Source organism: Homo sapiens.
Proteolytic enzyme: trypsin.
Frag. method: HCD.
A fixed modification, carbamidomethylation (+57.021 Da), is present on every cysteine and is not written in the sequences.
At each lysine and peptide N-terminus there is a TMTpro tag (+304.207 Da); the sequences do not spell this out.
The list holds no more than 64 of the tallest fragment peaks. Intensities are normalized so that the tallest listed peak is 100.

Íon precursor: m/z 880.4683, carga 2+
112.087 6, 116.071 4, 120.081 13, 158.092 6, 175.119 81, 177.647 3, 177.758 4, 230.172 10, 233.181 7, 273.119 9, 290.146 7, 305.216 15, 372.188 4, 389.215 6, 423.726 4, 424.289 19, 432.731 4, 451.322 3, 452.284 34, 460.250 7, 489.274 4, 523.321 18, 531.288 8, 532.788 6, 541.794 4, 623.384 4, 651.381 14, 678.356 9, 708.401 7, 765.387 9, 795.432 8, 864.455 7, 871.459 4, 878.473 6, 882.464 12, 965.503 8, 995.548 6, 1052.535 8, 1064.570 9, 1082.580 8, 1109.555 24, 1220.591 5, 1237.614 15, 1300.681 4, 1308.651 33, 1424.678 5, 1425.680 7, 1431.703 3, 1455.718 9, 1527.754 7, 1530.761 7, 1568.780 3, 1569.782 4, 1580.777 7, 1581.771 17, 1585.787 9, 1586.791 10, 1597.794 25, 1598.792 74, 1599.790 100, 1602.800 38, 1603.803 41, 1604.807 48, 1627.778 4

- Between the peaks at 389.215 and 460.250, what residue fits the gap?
  Between the peaks lies a gap of 71.035, matching alanine (A), for which the residue mass is 71.037.

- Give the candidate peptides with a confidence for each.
    FAQGSSLSFAAVDR (prob. 99%)

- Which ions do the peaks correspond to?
  175.119 -> y1, 290.146 -> y2, 389.215 -> y3, 460.250 -> y4, 531.288 -> y5, 678.356 -> y6, 765.387 -> y7, 878.473 -> y8, 965.503 -> y9, 1052.535 -> y10, 1109.555 -> y11, 1237.614 -> y12, 1308.651 -> y13, 452.284 -> b1, 523.321 -> b2, 651.381 -> b3, 708.401 -> b4, 795.432 -> b5, 882.464 -> b6, 995.548 -> b7, 1082.580 -> b8, 1300.681 -> b10, 158.092 -> y1-17, 273.119 -> y2-17, 372.188 -> y3-17, 1220.591 -> y12-17, 864.455 -> b6-18, 1064.570 -> b8-18, 1568.780 -> b13-17, 424.289 -> a1, 623.384 -> a3, 871.459 -> p-18(2+), 112.087 -> R-17 immonium, 120.081 -> F immonium, 305.216 -> whole tag, 1569.782 -> b13-17 isotope

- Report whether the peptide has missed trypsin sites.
  There are none.

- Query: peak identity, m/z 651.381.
  For m/z 651.381, the assignment is b3: the first 3 residues (FAQ), charge 1+.

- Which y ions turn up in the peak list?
  y1, y2, y3, y4, y5, y6, y7, y8, y9, y10, y11, y12 and y13.